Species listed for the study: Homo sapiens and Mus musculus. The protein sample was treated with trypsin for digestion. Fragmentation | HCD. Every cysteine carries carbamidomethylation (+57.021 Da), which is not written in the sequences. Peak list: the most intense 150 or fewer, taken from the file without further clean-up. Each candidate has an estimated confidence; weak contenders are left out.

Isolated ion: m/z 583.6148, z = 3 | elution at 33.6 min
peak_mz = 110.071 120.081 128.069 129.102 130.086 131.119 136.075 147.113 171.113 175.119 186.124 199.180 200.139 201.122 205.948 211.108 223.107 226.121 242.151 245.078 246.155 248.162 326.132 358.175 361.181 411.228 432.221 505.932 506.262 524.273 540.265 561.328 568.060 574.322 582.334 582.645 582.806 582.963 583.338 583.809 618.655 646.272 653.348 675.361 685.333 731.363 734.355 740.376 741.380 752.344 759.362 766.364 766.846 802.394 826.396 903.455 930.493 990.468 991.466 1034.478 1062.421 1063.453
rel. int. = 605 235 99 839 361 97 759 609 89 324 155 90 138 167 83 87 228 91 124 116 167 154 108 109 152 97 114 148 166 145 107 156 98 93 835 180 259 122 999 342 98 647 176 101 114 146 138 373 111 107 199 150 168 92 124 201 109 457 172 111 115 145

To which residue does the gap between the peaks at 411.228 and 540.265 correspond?
The difference is 129.037, which corresponds to glutamate (E), residue mass 129.043.

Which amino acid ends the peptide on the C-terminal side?
K, that is, lysine.

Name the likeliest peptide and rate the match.
TRGCNGLSYSLEYTK - almost certain

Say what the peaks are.
129.102 y1-H2O
136.075 imm(Y)
646.272 b6
147.113 y1
990.468 y8
740.376 y6
130.086 y1-NH3
903.455 y7
759.362 b7
653.348 y5
991.466 y8 iso1
248.162 y2
731.363 a7
741.380 y6 iso1
540.265 y4
411.228 y3

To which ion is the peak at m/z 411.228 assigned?
The signal at m/z 411.228 is annotated y3: the last 3 residues (YTK), charge 1+.

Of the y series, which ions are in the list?
y1, y2, y3, y4, y5, y6, y7 and y8.